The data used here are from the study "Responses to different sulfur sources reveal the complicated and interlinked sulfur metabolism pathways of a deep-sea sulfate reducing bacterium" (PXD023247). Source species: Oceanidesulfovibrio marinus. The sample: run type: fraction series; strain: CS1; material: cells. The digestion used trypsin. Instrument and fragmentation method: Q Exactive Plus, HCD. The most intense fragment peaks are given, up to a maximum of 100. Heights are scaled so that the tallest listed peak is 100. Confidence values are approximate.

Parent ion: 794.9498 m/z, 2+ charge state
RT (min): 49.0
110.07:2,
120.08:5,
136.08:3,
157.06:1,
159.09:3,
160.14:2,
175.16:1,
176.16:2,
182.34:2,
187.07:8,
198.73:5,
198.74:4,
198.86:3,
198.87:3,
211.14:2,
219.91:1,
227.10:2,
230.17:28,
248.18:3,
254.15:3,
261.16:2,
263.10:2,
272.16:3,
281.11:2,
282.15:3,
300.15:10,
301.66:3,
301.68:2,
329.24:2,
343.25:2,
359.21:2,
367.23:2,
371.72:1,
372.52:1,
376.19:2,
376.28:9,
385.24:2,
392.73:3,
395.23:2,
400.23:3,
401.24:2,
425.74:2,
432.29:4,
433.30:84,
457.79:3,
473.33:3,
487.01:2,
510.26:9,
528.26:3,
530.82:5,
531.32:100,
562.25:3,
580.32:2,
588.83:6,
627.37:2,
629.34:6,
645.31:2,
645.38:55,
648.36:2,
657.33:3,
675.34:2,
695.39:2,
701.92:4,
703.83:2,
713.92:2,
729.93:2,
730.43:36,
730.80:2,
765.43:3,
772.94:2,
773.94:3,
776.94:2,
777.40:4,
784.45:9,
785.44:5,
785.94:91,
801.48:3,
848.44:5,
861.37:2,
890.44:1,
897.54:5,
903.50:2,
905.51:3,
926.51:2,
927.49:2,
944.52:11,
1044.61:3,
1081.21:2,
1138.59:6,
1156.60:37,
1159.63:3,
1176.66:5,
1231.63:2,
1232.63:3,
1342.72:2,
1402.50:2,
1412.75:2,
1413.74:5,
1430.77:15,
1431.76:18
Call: EGILDFLRPDGK[+229.1629]
Certainty: 99%
PTMs: a TMT 6/10/11-plex tag on K12
Molecular formula: C69[13C]4H118N17[15N]O21
Calculated mass: 1587.8823 Da
Error: +1.7 ppm
Explained intensity: 75%
Cleavages seen: 10 of 11
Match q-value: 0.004
Source protein: S-adenosylmethionine synthase (metK, A0A6P1ZJX8)
Taxon: Oceanidesulfovibrio marinus
Residues the ladder does not order: P9-D10
Assigned peaks: 120.08 is immonium F, 187.07 is b(2), 230.17 is tag ion, 261.16 is int FL, 263.10 is int DF, 272.16 is a(3), 282.15 is b(3)-H2O, 300.15 is b(3), 376.19 is int LDF, 376.28 is y(1), 395.23 is b(4)-H2O, 433.30 is y(2), 457.79 is y(6)++, 510.26 is b(5)-H2O, 528.26 is b(5), 531.32 is y(7)++, 580.32 is y(8)-NH3++, 588.83 is y(8)++, 627.37 is y(4)-H2O, 645.38 is y(4), 657.33 is b(6)-H2O, 675.34 is b(6), 701.92 is y(10)++, 730.43 is y(11)++, 784.45 is y(5)-NH3, 785.94 is precursor-H2O++, 801.48 is y(5), 897.54 is y(6)-NH3, 926.51 is b(8)-H2O, 927.49 is b(8)-NH3, 944.52 is b(8), 1044.61 is y(7)-NH3, 1138.59 is b(10)-H2O, 1156.60 is b(10), 1159.63 is y(8)-NH3, 1176.66 is y(8)